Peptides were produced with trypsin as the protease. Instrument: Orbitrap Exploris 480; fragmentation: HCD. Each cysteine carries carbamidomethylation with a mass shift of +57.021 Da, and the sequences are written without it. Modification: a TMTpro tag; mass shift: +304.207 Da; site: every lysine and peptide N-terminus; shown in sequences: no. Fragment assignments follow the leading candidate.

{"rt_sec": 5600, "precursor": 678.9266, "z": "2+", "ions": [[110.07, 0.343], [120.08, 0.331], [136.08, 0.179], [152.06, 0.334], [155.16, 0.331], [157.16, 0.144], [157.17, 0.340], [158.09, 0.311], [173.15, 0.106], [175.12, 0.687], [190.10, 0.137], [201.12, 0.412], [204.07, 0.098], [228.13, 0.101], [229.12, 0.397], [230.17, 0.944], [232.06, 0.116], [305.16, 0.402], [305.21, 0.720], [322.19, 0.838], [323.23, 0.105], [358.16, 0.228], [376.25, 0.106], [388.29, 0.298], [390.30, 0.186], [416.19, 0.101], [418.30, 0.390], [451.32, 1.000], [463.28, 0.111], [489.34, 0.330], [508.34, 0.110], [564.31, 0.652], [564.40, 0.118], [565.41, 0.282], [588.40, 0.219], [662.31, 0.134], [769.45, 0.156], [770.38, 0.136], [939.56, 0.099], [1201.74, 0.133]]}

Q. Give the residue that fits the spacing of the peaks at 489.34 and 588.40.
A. The residue matching the gap of 99.06 is valine (V), residue mass 99.07.

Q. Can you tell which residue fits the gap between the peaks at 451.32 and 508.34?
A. The gap is 57.02, which matches glycine (G), residue mass 57.02.

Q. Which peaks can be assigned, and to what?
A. 451.32 [y(1)], 508.34 [y(2)], 769.45 [y(4)], 939.56 [y(6)], 418.30 [b(1)], 489.34 [b(2)], 588.40 [b(3)], 390.30 [a(1)], 120.08 [Imm-F], 305.21 [whole tag]

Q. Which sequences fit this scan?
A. IAVFNGK, 0.99